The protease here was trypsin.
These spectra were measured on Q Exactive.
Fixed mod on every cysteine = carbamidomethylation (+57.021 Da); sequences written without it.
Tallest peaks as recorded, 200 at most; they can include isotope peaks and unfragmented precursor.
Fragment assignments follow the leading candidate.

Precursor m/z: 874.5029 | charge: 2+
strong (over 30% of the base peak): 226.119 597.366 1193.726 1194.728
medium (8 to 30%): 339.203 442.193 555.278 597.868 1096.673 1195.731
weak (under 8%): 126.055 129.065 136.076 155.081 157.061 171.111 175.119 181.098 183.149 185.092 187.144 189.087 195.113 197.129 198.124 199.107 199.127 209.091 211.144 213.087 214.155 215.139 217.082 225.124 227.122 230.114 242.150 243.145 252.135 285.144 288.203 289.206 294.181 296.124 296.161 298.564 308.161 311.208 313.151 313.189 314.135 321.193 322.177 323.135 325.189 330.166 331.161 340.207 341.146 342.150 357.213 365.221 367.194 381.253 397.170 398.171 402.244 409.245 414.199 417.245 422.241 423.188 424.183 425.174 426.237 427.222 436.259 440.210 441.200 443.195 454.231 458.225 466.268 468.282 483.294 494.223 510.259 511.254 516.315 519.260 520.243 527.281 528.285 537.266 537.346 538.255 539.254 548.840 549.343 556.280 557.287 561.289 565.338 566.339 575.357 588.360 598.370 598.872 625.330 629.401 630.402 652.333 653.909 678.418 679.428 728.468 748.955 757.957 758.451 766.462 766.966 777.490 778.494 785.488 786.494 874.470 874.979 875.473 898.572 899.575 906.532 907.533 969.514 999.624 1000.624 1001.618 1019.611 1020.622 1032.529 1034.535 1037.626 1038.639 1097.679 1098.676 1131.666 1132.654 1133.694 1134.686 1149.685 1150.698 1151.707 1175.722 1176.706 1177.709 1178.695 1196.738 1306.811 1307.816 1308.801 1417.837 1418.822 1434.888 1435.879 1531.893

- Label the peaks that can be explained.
  175.119 y1 +R, 288.203 y2 +L, 417.245 y3 +E, 516.315 y4 +V, 629.401 y5 +L, 728.468 y6 +V, 785.488 y7 +G, 898.572 y8 +L, 999.624 y9 +T, 1096.673 y10 +P, 548.840 y10^2, 1193.726 y11 +P, 597.366 y11^2, 1306.811 y12 +L, 653.909 y12^2, 766.462 y14^2 +PQ, 217.082 b2 +TD, 314.135 b3 +P, 442.193 b4 +Q, 555.278 b5 +L, 652.333 b6 +P, 1175.722 y11-H2O, 1176.706 y11-NH3, 588.360 y11-H2O^2, 1417.837 y13-NH3, 757.957 y14-NH3^2, 296.124 b3-H2O, 424.183 b4-H2O, 537.266 b5-H2O, 538.255 b5-NH3, 189.087 a2, 414.199 a4, 527.281 a5, 171.111 int LG, 181.098 int PT-H2O, 183.149 int LP-CO, 185.092 int DP-CO, 187.144 int TL-CO, 195.113 int PP, 197.129 int TL-H2O, 198.124 int PQ-CO, 199.107 int PT, 211.144 int LP, 213.087 int DP, 214.155 int QL-CO, 215.139 int TL, 226.119 int PQ, 242.150 int QL, 296.161 int PPT, 339.203 int PQL, 341.146 int DPQ, 409.245 int LPPT, 436.259 int PQLP, 454.231 int DPQL, 466.268 int PPTLG, 468.282 int PTLGV, 565.338 int PPTLGV, 199.127 int PQ-CO M+1, 227.122 int PQ M+1, 289.206 y2 M+1, 340.207 int PQL M+1, 342.150 int DPQ M+1, 443.195 b4 M+1, 528.285 a5 M+1, 539.254 b5-NH3 M+1, 549.343 y10^2 M+1, 556.280 b5 M+1, 557.287 b5 M+2, 566.339 int PPTLGV M+1, 597.868 y11^2 M+1, 598.370 y11^2 M+2, 598.872 y11^2 M+3, 630.402 y5 M+1, 766.966 y14^2 M+1, 786.494 y7 M+1, 899.575 y8 M+1, 1000.624 y9 M+1, 1001.618 y9 M+2, 1097.679 y10 M+1, 1098.676 y10 M+2, 1177.709 y11-NH3 M+1, 1194.728 y11 M+1, 1195.731 y11 M+2, 1196.738 y11 M+3, 1307.816 y12 M+1

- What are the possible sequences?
  TDPQLPPTLGVLVELR, 0.99

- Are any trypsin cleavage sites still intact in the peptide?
  None present.

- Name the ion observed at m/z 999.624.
  m/z 999.624: y9, the last 9 residues (TLGVLVELR), charge 1+.

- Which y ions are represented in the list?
  y1, y2, y3, y4, y5, y6, y7, y8, y9, y10, y11, y12 and y14.